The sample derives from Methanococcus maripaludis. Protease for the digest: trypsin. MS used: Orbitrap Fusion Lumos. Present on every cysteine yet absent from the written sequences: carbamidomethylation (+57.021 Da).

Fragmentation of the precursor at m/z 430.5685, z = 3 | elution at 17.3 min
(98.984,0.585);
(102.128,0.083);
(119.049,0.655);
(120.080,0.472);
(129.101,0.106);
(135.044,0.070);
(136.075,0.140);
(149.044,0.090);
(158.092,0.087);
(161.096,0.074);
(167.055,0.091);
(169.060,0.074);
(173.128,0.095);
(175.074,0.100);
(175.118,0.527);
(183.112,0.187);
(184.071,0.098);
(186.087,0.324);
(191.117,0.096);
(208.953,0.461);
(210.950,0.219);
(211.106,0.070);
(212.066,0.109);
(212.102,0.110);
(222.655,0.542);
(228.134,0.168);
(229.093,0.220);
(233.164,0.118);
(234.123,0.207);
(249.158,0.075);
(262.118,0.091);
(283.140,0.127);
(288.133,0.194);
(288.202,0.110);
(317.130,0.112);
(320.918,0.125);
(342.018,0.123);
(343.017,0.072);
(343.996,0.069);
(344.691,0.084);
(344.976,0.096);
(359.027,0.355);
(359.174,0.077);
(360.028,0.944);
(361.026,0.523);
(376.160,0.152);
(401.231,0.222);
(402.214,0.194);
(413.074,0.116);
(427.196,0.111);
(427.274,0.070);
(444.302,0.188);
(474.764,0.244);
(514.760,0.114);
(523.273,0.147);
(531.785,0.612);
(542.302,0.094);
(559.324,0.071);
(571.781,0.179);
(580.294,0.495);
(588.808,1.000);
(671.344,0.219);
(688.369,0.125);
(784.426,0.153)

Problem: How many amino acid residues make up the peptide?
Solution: 10 residues.

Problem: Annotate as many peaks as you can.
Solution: 175.118 = y1 +R | 444.302 = y3 +LR | 222.655 = y3++ | 559.324 = y4 +D | 688.369 = y5 +E | 344.691 = y5++ | 401.231 = y6++ +I | 474.764 = y7++ +F | 531.785 = y8++ +N | 588.808 = y9++ +N | 228.134 = b2 +IN | 158.092 = y1-NH3 | 427.274 = y3-NH3 | 542.302 = y4-NH3 | 671.344 = y5-NH3 | 784.426 = y6-NH3 | 523.273 = y8-NH3++ | 580.294 = y9-NH3++ | 211.106 = b2-NH3 | 229.093 = internal-NN | 234.123 = internal-NF-CO | 262.118 = internal-NF | 376.160 = internal-NNF | 120.080 = imm. F

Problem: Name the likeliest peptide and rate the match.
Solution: INNFIEDLRR, very high

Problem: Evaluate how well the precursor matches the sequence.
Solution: The calculated m/z comes out at 430.5702, for an error of -4.0 ppm.

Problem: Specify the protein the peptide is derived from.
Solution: Aspartokinase (H0S71_01715, A0A7J9NP46), residues 65 to 74; it is shared, with other genes numbering 8.

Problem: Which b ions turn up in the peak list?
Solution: b2.

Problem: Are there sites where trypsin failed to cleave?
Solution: 1 (after R9).